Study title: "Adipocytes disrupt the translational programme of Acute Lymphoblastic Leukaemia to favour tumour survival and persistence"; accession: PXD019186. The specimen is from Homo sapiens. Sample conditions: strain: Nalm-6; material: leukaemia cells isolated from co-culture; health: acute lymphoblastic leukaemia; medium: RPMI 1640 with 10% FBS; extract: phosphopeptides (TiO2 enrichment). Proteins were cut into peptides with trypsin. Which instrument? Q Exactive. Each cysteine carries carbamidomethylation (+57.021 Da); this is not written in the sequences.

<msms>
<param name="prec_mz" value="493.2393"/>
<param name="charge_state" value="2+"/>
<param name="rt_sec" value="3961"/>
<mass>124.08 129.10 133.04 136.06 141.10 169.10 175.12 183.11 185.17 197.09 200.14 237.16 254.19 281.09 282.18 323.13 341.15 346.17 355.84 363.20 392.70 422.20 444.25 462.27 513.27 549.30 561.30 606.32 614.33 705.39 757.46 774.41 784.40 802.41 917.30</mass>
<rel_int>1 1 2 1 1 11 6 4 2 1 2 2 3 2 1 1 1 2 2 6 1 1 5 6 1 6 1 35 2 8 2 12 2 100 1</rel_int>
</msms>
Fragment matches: 175.12 is y1, 363.20 is y3, 462.27 is y4, 549.30 is y5, 606.32 is y6, 705.39 is y7, 281.09 is b2, 346.17 is y3-17, 774.41 is y8-98, 183.11 is b2-98, 282.18 is b3-98, 444.25 is prec-98(2+)
Proposed sequence: LS(ph)VGSVTSR
Match probability: 99%
Other contenders: none
Modified residues: phosphorylation on S2
Chemical formula: C37H69N12O17P
Theoretical neutral mass: 984.4641 Da
Error: -0.1 ppm
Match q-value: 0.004
From protein: Transcription initiation factor TFIID subunit 9 (TAF9, Q16594)
Protein's organism: Homo sapiens
Measured neutral mass: 984.464 Da
Order not fixed by the main ion series: L1-S2, T7-S8